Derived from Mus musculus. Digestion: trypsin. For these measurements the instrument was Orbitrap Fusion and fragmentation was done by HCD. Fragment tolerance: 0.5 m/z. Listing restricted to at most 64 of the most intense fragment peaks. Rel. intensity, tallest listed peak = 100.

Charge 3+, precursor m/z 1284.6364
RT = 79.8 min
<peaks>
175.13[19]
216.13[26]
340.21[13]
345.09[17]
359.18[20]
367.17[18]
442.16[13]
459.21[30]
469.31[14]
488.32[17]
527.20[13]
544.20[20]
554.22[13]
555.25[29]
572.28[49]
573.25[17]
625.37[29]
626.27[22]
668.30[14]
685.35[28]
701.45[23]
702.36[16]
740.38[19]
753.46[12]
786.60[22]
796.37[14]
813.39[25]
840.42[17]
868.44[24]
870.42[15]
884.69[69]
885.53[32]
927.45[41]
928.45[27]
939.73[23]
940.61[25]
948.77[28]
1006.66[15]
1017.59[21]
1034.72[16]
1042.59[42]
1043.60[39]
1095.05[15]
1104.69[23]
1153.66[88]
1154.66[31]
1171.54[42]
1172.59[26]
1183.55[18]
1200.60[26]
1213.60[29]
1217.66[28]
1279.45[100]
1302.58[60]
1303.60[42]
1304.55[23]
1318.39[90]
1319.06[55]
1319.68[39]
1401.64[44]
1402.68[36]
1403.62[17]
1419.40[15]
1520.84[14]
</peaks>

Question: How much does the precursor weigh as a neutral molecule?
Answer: The value is 3850.887 Da, the product of (m/z − 1.00728) and 3.

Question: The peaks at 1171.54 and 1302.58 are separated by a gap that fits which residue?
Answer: The gap is 131.04, which matches methionine (M), residue mass 131.04.

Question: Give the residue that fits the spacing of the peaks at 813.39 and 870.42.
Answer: Between the peaks lies a gap of 57.03, matching glycine (G), for which the residue mass is 57.02.

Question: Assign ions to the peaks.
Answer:
  175.13 y1 +R
  359.18 y3 +AL
  488.32 y4 +E
  625.37 y5 +H
  753.46 y6 +Q
  840.42 y7 +S
  927.45 y8 +S
  1042.59 y9 +D
  1171.54 y10 +E
  1302.58 y11 +M
  1401.64 y12 +V
  701.45 y12^2
  786.60 y14^2 +AV
  884.69 y16^2 +PV
  948.77 y17^2 +Q
  1318.39 y24^2
  216.13 b2 +SQ
  345.09 b3 +E
  459.21 b4 +N
  572.28 b5 +I
  685.35 b6 +L
  813.39 b7 +Q
  870.42 b8 +G
  1017.59 b9 +F
  1104.69 b10 +S
  1217.66 b11 +L
  442.16 b4-17
  554.22 b5-18
  555.25 b5-17
  668.30 b6-17
  796.37 b7-17
  1200.60 b11-17
  573.25 b5 13C
  928.45 y8 13C
  1172.59 y10 13C
  1303.60 y11 13C
  1402.68 y12 13C

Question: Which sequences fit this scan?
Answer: SQENILQGFSLPNKEGVDQPVAVVMEDSSQHEALR, confident, 99%